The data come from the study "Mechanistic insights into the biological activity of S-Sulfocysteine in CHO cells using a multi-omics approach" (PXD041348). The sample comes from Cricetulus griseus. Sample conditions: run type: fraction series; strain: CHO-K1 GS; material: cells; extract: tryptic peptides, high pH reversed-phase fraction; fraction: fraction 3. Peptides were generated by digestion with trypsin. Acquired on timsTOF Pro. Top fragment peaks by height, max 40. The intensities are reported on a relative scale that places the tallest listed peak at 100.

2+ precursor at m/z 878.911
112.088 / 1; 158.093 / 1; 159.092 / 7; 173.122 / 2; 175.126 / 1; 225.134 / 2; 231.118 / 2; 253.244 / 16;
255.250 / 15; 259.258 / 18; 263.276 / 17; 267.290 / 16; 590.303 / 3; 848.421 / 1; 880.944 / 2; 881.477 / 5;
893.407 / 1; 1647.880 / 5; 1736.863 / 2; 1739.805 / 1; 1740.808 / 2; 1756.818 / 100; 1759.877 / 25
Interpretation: (+304.21)-SGNWDSTDAWGTR (60%)
Measured neutral mass: 1755.807 Da
Annotated peaks:
112.088 / 1 "Imm-R-NH3"; 158.093 / 1 "y1-NH3"; 159.092 / 7 "Imm-W"; 173.122 / 2 "unassigned"; 175.126 / 1 "unassigned"; 225.134 / 2 "unassigned"; 231.118 / 2 "unassigned"; 253.244 / 16 "unassigned";
255.250 / 15 "unassigned"; 259.258 / 18 "unassigned"; 263.276 / 17 "unassigned"; 267.290 / 16 "unassigned"; 590.303 / 3 "y5"; 848.421 / 1 "unassigned"; 880.944 / 2 "unassigned"; 881.477 / 5 "unassigned";
893.407 / 1 "y8"; 1647.880 / 5 "unassigned"; 1736.863 / 2 "unassigned"; 1739.805 / 1 "unassigned"; 1740.808 / 2 "unassigned"; 1756.818 / 100 "p"; 1759.877 / 25 "unassigned"